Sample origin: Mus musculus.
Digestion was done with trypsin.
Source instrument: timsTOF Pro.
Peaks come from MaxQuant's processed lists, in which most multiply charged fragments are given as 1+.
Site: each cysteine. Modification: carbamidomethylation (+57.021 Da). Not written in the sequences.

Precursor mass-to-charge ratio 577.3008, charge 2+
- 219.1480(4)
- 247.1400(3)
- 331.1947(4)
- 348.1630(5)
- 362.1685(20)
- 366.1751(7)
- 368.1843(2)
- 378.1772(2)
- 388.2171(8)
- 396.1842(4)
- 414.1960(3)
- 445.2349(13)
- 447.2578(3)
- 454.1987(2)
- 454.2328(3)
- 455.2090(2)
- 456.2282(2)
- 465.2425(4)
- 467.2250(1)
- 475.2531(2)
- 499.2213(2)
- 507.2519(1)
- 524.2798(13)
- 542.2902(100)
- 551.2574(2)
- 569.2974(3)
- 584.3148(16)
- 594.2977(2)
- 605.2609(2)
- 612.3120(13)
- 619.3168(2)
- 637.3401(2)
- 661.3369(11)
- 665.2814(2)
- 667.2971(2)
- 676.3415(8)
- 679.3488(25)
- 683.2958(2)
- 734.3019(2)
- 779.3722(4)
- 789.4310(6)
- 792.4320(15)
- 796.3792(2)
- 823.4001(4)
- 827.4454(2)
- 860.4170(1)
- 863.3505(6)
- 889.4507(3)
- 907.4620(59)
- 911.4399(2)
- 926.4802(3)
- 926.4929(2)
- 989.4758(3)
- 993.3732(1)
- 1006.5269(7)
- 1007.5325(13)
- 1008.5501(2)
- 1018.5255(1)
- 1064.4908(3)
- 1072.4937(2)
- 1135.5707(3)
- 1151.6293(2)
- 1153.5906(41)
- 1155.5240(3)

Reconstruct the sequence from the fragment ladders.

For the precursor at m/z 577.3008 in charge state 2+, the neutral mass is 1152.587 Da.

y series (read from the C-terminus; start 19.018, water plus a proton):
y? 331.1947: +312.1769 = unidentified residues
y? 388.2171: +57.0224 = G
y? 445.2349: +57.0178 = G
y? 542.2902: +97.0553 = P
y? 679.3488: +137.0586 = H
y? 792.4320: +113.0832 = L/I
y? 907.4620: +115.0300 = D
y? 1006.5269: +99.0649 = V
From the final y ion to the full peptide (MH+): 147.07 = F

b series | from N-terminus | start H+ (1.007):
b2 247.1400: +246.1327 = a gap (could be F + V, in either order)
b3 362.1685: +115.0285 = D
b4 475.2531: +113.0846 = L/I
b5 612.3120: +137.0589 = H
b? 823.4001: +211.0881 = a gap (could be N + P, in either order)
Between the last b ion and the whole peptide (MH+ - H2O): 312.18 = a mass that would fit R + R

Partial sequence: FVDLHPGG<gap 312.1769>. Read L as L or I.

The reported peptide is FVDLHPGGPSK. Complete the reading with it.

312.1769 Da is PSK, whose residues add up to 312.180.
Whole peptide: calculated 1152.593 Da, measured 1152.587.

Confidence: confident, 99%
Peaks accounted for: 219.1480: a2; 247.1400: b2; 331.1947: y3; 362.1685: b3; 366.1751: internal DLH; 388.2171: y4; 396.1842: internal PGGPS; 445.2349: y5; 447.2578: a4; 454.2328: y9++; 465.2425: internal VDLH; 475.2531: b4; 524.2798: y6-H2O; 542.2902: y6; 584.3148: a5; 594.2977: b5-H2O; 612.3120: b5; 661.3369: y7-H2O; 679.3488: y7; 792.4320: y8; 823.4001: b8; 889.4507: y9-H2O; 907.4620: y9; 989.4758: b10-H2O; 1006.5269: y10; 1153.5906: parent